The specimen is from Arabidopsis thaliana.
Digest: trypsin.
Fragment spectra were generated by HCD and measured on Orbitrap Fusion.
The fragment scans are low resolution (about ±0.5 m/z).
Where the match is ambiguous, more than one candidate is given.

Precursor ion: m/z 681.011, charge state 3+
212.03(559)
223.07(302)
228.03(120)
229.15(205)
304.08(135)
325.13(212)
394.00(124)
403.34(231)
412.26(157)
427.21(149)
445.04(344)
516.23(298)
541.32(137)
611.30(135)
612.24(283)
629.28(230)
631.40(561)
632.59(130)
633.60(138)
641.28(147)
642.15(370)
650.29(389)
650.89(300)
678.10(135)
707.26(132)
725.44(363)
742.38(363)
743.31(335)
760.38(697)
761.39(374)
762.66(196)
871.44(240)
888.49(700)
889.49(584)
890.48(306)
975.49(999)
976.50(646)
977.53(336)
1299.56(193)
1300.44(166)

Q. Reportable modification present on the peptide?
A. None to report.

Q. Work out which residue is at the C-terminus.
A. Arginine, i.e. R.

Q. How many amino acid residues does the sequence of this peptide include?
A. 18 residues.

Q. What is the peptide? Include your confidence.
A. AINNSEIPNLSQEDIVER (99%)

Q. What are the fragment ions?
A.
- 975.49: y8
- 888.49: y7
- 760.38: y6
- 976.50: y8 isotope
- 631.40: y5
- 650.29: y11(2+)
- 761.39: y6 isotope
- 742.38: b7
- 516.23: y4
- 612.24: b6-NH3
- 871.44: y7-NH3
- 403.34: y3
- 629.28: b6
- 1299.56: y11
- 1300.44: y11 isotope
- 641.28: b12(2+) or y11-H2O(2+)
- 304.08: y2
- 611.30: b6-H2O
- 707.26: y12(2+)
- 632.59: y5 isotope

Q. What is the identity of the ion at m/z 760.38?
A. At m/z 760.38 the ion is y6, which denotes the last 6 residues (EDIVER), charge 1+.

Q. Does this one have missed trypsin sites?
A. Zero.